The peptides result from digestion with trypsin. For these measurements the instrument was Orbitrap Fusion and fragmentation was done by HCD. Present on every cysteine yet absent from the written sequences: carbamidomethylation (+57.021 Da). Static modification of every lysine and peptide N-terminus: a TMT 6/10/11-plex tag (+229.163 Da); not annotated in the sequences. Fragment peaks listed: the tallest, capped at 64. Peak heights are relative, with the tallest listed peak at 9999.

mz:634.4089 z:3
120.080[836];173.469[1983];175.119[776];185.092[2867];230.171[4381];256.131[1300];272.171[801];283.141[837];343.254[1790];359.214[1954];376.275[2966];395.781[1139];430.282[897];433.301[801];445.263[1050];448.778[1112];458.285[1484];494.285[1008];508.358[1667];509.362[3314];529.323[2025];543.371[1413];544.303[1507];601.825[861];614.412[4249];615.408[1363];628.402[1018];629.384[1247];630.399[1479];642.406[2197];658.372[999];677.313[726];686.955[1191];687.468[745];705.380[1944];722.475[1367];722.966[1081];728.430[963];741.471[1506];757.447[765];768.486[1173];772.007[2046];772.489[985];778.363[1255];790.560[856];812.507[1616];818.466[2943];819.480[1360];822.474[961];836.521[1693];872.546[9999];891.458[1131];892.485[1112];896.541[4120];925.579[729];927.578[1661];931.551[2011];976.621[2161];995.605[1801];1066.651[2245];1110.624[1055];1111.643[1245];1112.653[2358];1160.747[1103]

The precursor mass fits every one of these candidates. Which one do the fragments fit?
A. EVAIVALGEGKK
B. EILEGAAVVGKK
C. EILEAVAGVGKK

Answer: A
The matched b and y ions number 17 for A, 6 for B and 6 for C.

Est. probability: 99%
Ion assignments: 230.171 = intact tag; 359.214 = b1; 376.275 = y1; 395.781 = y3^2; 430.282 = a2; 458.285 = b2; 529.323 = b3; 614.412 = a4; 628.402 = p-18^3; 630.399 = y8^2; 642.406 = b4; 686.955 = y9^2; 722.475 = y10^2; 741.471 = b5; 772.007 = y11^2; 790.560 = y3; 812.507 = b6; 925.579 = b7; 976.621 = y5; 1111.643 = b9; 1160.747 = y7